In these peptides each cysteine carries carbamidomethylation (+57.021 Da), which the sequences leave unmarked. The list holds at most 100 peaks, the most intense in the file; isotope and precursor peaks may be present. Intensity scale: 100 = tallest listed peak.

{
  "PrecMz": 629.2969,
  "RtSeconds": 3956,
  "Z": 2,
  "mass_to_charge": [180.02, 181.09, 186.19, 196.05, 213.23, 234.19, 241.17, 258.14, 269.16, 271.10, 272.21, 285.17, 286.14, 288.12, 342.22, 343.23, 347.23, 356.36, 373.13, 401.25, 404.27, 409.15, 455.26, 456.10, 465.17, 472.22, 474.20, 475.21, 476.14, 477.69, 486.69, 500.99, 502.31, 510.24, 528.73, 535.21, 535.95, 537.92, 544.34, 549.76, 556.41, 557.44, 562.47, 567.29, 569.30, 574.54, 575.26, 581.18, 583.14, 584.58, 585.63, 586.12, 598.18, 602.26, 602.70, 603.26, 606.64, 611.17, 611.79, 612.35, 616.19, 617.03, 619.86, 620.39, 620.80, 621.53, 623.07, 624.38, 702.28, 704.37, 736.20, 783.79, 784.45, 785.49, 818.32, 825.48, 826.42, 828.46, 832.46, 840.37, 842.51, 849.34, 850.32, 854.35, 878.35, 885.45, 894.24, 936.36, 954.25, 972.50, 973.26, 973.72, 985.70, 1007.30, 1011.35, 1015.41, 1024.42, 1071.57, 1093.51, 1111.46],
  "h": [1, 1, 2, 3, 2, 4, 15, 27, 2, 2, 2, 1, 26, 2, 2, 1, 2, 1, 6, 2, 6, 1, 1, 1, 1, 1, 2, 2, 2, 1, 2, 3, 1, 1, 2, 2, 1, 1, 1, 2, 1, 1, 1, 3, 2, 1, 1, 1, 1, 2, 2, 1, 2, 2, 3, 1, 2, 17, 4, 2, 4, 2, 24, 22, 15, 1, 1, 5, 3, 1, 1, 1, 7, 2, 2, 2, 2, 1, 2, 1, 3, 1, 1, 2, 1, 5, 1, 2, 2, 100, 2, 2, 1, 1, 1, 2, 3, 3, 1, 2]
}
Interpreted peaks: [(234.19, "y2"), (404.27, "y4"), (567.29, "y5"), (624.38, "y6"), (784.45, "y7"), (885.45, "y8"), (972.50, "y9"), (486.69, "y9(2+)"), (1071.57, "y10"), (286.14, "b2"), (373.13, "b3"), (854.35, "b7"), (1024.42, "b9"), (269.16, "b2-NH3"), (258.14, "a2"), (619.86, "precursor-H2O(2+)"), (785.49, "y7+i")]
Shortlist: {"WVSTCGYGLSK": "firm"}
Formula: C56H84N14O17S
Error: -5.3 ppm
Organism: Prymnesium parvum
Observed mass: 1256.579 Da
Stretches of unproven order: G8-L9, S10-K11

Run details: Sample species: Prymnesium parvum. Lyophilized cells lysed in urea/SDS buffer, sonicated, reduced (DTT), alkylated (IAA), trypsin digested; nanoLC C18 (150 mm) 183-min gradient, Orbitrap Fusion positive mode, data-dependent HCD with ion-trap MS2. Conditions of this sample: strain: 12B1; material: lyophilized cell pellet; extract: tryptic peptides (urea/SDS lysate). The proteins were cleaved with trypsin. Spectra were acquired by CID fragmentation; the instrument was Orbitrap Fusion. Fragment m/z values are accurate only to about 0.5.